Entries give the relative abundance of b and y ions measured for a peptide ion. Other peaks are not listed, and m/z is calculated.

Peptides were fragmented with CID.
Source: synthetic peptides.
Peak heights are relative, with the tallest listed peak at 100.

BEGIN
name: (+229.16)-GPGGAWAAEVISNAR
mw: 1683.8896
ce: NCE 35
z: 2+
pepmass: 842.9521
         m/z            I        label
     287.192           30           b1
     360.199           10           y3
     430.235           10        y8 2+
     441.266           20           b3
     447.231           30           y4
     498.287           40           b4
     560.315           35           y5
     569.324           70           b5
     659.383          100           y6
     699.860           30       y14 2+
     755.404           80           b6
     788.426           25           y7
     826.441           65           b7
END

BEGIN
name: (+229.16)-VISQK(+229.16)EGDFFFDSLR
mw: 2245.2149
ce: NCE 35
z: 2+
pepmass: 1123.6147
         m/z            I        label
     329.239            4           b1
     375.235           30           y3
     442.323            8           b2
     490.262            3           y4
     523.751            4        y8 2+
     529.355            4           b3
     637.330            3           y5
     657.413            4           b4
     658.385           11        b8 2+
     731.919            2        b9 2+
     784.399            5           y6
     795.412            3       y11 2+
     805.453            4       b10 2+
     859.441            3       y12 2+
     878.987            3       b11 2+
     902.957            6       y13 2+
     931.467           99           y7
     936.501           17       b12 2+
     959.499           10       y14 2+
     980.017            8       b13 2+
    1014.671           12           b5
    1036.559           13       b14 2+
    1046.494           17           y8
    1103.516           19           y9
    1143.714           18           b6
    1200.735            3           b7
    1232.558            8          y10
    1315.762          100           b8
    1462.831            5           b9
    1589.816            6          y11
    1609.899            4          b10
    1717.875            3          y12
    1756.967            4          b11
    1804.907            9          y13
    1871.994           47          b12
    1917.991            7          y14
    1959.026            1          b13
END

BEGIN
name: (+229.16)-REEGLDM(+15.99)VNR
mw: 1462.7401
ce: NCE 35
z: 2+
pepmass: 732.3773
         m/z            I        label
     535.266           42           y4
     644.357           17           b3
     820.398           17           y7
     929.489          100           b6
END

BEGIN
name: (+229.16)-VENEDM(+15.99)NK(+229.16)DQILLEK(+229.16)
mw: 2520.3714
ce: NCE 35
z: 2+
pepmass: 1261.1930
         m/z            I        label
     376.276           16           y1
     458.281            7           b2
     505.318           18           y2
     544.332            1        y7 2+
     572.324            4           b3
     618.402           21           y3
     701.367           11           b4
     731.486           19           y4
     775.382            2        b9 2+
     779.982            2        y9 2+
     816.394           91           b5
     839.411            3       b10 2+
     844.570           11           y5
     853.500           29       y10 2+
     895.953            5       b11 2+
     911.013            8       y11 2+
     952.495            9       b12 2+
     963.429            4           b6
     972.629          100           y6
     975.535            4       y12 2+
    1009.037           10       b13 2+
    1032.556           23       y13 2+
    1073.559           26       b14 2+
    1077.472            5           b7
    1087.656           12           y7
    1097.077           11       y14 2+
    1434.730            7           b8
    1444.914            9           y8
    1549.757           78           b9
    1558.957            9           y9
    1677.815            8          b10
    1705.992           50          y10
    1790.900           13          b11
    1821.019            7          y11
    1903.984           13          b12
    1950.062            2          y12
END

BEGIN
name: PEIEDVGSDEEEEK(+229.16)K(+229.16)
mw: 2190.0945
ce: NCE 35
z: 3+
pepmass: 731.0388
         m/z            I        label
     227.103            5           b2
     340.187            5           b3
     367.270            3        y2 2+
     376.276            3           y1
     431.792            4        y3 2+
     469.229            6           b4
     496.313            4        y4 2+
     560.834            6        y5 2+
     584.256            9           b5
     625.356           18        y6 2+
     683.325           18           b6
     754.896          100        y9 2+
     804.430           40       y10 2+
     862.576           40           y3
     908.420            2       b14 2+
     926.465           39       y12 2+
     942.405            2           b9
     983.007           53       y13 2+
    1047.528            5       y14 2+
END

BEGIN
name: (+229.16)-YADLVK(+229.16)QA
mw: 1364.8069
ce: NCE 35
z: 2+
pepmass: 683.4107
         m/z            I        label
     393.234           17           b1
     394.266            3        y5 2+
     464.271           11           b2
     487.298            3        y7 2+
     574.858           32        b6 2+
     575.371           64           y3
     579.298          100           b3
     638.887           99        b7 2+
     692.382           11           b4
     787.524           75           y5
     791.450           18           b5
     902.551           17           y6
     973.588           24           y7
END

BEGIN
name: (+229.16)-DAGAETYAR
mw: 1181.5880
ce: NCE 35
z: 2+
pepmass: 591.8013
         m/z            I        label
     175.119           11           y1
     246.156            3           y2
     345.197           56           b1
     409.219            6           y3
     416.234           15           b2
     419.706            1        y8 2+
     473.256           20           b3
     510.267          100           y4
     544.293           31           b4
     639.310            7           y5
     673.335          100           b5
     710.347            5           y6
     767.368           30           y7
     774.383           49           b6
     838.405           77           y8
     937.446           31           b7
    1008.484           43           b8
END

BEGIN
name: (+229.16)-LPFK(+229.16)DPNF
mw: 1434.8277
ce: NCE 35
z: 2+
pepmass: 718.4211
         m/z            I        label
     343.254           14           b1
     377.182            3           y3
     472.820            2        b4 2+
     530.334          100        b5 2+
     547.298            5        y7 2+
     587.375            2           b3
     635.882            8        b7 2+
    1059.660            5           b5
    1093.588           29           y7
END

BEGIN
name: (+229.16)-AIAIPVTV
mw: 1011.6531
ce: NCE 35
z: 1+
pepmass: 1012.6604
         m/z            I        label
     301.207            5           b1
     414.291           19           b2
     415.255           13           y4
     485.328           46           b3
     598.413           69           b4
     599.376          100           y6
     695.465            1           b5
     794.534            4           b6
     895.581            2           b7
END

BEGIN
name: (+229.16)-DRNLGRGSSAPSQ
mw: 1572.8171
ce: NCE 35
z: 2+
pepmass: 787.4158
         m/z            I        label
     331.161            9           y3
     345.197            9           b1
     402.198            2           y4
     471.278            2        b6 2+
     499.788            3        b7 2+
     501.298            4           b2
     543.304            2        b8 2+
     586.820            3        b9 2+
     615.341          100           b3
     622.339           11       b10 2+
     633.284            2           y7
     670.865            3       b11 2+
     714.381           32       b12 2+
     728.425            3           b4
     846.406            4           y9
     941.548            5           b6
     959.490            6          y10
    1073.533           10          y11
    1229.635            5          y12
END

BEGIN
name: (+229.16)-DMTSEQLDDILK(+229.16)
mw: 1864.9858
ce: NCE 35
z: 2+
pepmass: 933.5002
         m/z            I        label
     345.197           21           b1
     376.276           40           y1
     473.295            2        y6 2+
     476.238           13           b2
     489.360           36           y2
     577.285           24           b3
     601.845            5        y8 2+
     602.444           91           y3
     645.361            3        y9 2+
     664.317           12           b4
     695.885            2       y10 2+
     717.471           77           y4
     793.360           30           b5
     832.498           30           y5
     921.419           18           b6
     945.582           12           y6
    1034.503           18           b7
    1073.640           20           y7
    1149.530           82           b8
    1202.683           11           y8
    1264.557          100           b9
    1289.715           16           y9
    1377.641           24          b10
    1390.763           11          y10
    1490.725           32          b11
    1521.803           16          y11
END